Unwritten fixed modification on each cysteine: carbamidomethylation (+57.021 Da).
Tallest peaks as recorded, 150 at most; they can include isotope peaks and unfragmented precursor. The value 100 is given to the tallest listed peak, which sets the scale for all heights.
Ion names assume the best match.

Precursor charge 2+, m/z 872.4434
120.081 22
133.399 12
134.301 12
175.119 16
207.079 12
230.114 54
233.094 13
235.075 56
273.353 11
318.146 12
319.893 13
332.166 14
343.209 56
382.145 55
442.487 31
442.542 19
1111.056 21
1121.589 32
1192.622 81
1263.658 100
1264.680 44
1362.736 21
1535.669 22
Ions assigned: y1 +R 175.12, y3 +PA 343.21, y11 1121.59, y12 +A 1192.62, y13 +A 1263.66, y14 +V 1362.74, b2 +M[+15.9949]S 235.08, b3 +F 382.15, b3-CH4SO 318.15, a2 207.08, int. AAS 230.11, immonium F 120.08
Proposed peptide: M[+15.9949]SFVAASSTSGFVIPAR
Certainty: 90%
Next best: none
Modifications: oxidation on M1
Precursor error: +3.5 ppm
Source protein: Phosphate/phosphite/phosphonate ABC transporter, periplasmic binding protein (HMPREF9195_00024, A0AA87TFY4)
Neutral mass: 1742.872 Da

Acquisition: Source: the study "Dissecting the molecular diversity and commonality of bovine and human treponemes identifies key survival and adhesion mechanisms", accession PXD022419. Sample conditions: material: cell pellet. Enzyme used for proteolysis: trypsin. The mass spectrometer was Q Exactive.